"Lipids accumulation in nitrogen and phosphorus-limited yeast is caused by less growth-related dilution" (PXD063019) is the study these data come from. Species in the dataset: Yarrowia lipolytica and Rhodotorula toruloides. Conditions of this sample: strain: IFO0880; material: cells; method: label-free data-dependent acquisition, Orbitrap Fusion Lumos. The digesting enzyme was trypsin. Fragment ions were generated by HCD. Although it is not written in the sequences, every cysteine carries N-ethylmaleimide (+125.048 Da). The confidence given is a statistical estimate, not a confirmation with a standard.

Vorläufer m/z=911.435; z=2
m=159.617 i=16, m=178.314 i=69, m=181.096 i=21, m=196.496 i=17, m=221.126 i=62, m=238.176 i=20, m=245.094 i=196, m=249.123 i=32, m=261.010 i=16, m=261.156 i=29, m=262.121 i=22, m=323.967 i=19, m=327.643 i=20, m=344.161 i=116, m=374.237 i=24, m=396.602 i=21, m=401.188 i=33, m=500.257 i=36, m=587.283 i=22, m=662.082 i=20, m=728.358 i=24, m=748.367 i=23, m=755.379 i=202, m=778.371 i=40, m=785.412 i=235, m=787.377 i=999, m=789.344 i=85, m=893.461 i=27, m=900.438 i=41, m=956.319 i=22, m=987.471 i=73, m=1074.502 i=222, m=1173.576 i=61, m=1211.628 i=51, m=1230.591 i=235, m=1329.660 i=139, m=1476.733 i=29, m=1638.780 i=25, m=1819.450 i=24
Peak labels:
mz,ion
261.156,y2 +NK
374.237,y3 +L
785.412,y7
900.438,y8 +D
987.471,y9 +S
1074.502,y10 +S
1173.576,y11 +V
587.283,y11^2
1230.591,y12 +G
1329.660,y13 +V
787.377,y15^2 +PM[+15.9949]
249.123,b2 +TF
748.367,b7
755.379,y15-CH4SO^2
778.371,y15-H2O^2
221.126,a2
245.094,internal PM[+15.9949]
344.161,internal PM[+15.9949]V
Rank 1: TFPM[+15.9949]VGVSSDPANELNK
Assignment confidence: 99%
Mods: oxidation on M4
Chemical formula: C78H124N20O28S
Calculated mass: 1820.8615 Da
Matched intensity: 82%
Backbone bonds with an ion: 10 of 16
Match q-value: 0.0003
Protein match: Eukaryotic translation initiation factor 3 subunit B (PRT1, A0A0K3CEB3)
Position in protein: 277-293
Species: Rhodotorula toruloides
Stretches of unproven order: T1-F2, P3-M4, P11-E14, N16-K17